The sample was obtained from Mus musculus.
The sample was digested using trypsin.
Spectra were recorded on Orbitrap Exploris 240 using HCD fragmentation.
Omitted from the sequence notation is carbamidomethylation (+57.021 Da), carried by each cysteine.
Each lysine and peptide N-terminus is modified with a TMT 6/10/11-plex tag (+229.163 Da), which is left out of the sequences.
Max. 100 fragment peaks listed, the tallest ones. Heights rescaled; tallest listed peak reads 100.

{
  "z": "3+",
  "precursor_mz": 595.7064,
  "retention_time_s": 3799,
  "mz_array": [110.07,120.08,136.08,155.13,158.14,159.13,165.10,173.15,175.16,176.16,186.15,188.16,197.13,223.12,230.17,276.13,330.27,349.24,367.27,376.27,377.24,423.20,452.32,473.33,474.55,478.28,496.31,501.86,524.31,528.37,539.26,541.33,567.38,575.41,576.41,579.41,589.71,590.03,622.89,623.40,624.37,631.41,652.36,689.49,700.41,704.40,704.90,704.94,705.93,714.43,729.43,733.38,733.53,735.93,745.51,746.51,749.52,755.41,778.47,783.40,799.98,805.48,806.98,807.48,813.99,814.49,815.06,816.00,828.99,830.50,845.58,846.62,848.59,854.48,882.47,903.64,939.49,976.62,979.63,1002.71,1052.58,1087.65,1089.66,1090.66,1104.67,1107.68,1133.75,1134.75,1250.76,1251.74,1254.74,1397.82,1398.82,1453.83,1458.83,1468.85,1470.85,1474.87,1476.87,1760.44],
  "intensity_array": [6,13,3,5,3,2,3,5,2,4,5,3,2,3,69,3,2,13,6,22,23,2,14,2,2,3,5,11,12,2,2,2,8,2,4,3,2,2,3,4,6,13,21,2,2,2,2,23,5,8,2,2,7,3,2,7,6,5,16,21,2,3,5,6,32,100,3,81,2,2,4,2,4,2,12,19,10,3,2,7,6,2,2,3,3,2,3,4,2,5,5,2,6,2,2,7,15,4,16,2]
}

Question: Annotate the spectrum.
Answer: 376.27 (y1 +K) | 733.53 (y2 +K) | 367.27 (y2(2+)) | 846.62 (y3 +L) | 903.64 (y4 +G) | 452.32 (y4(2+)) | 1002.71 (y5 +V) | 501.86 (y5(2+)) | 1133.75 (y6 +M) | 567.38 (y6(2+)) | 631.41 (y7(2+) +Q) | 704.94 (y8(2+) +F) | 377.24 (b1 +F) | 524.31 (b2 +F) | 652.36 (b3 +Q) | 783.40 (b4 +M) | 882.47 (b5 +V) | 939.49 (b6 +G) | 1052.58 (b7 +L) | 622.89 (y7-17(2+)) | 349.24 (a1) | 496.31 (a2) | 624.37 (a3) | 755.41 (a4) | 854.48 (a5) | 589.71 (prec-18(3+)) | 590.03 (prec-17(3+)) | 528.37 (int GLK) | 120.08 (immonium F) | 230.17 (intact tag) | 623.40 (y7-17(2+) iso1) | 1134.75 (y6 iso1)

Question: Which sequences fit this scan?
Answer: FFQMVGLKK, probability 99%

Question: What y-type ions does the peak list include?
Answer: y1, y2, y3, y4, y5, y6, y7 and y8.

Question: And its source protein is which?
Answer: Parvalbumin alpha (Pvalb, P32848), residues 30 to 38.

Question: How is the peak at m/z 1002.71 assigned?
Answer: What appears at m/z 1002.71 is y5, namely the last 5 residues (VGLKK), charge 1+.